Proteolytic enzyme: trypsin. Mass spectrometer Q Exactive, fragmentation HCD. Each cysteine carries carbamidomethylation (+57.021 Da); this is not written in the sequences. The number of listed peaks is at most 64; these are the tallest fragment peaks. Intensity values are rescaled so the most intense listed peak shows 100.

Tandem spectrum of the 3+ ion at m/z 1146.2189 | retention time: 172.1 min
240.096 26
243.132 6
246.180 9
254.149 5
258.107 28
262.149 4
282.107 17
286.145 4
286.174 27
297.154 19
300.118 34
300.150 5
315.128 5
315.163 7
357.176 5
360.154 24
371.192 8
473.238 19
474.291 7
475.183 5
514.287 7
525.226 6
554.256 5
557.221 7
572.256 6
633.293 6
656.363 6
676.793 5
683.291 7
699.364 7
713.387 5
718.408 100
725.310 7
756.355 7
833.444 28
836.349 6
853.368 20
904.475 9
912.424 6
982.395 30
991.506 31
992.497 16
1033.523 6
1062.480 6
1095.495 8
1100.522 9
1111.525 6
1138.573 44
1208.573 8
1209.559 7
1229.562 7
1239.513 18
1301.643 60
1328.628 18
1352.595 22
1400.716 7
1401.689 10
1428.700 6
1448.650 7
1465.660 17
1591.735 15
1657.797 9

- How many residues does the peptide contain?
  It contains 30 residues.

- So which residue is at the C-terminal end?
  Lysine (K)

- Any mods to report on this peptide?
  Modifications to report: none.

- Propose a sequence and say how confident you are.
  EQPSDPQAEQELINSIEQVYFSADPFDIVK (very strong, 99%)

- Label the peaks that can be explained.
  718.408 y6, 1301.643 y11, 1138.573 y10, 300.118 int. PSD, 991.506 y9, 982.395 b9, 833.444 y7, 258.107 b2, 240.096 b2-H2O, 360.154 int. DPF, 1352.595 b12, 853.368 b8, 473.238 int. PFDI, 297.154 int. PQA, 1239.513 b11, 282.107 int. PSD-H2O, 1465.660 b13, 904.475 y8, 1657.797 y14, 246.180 y2, 371.192 int. QEL, 1400.716 y12, 315.163 int. INS, 474.291 y4, 557.221 b5, 1448.650 b13-NH3, 243.132 int. EL, 525.226 int. PSDPQ, 836.349 b8-NH3, 475.183 int. DPFD, 554.256 int. PQAEQ, 357.176 int. EQV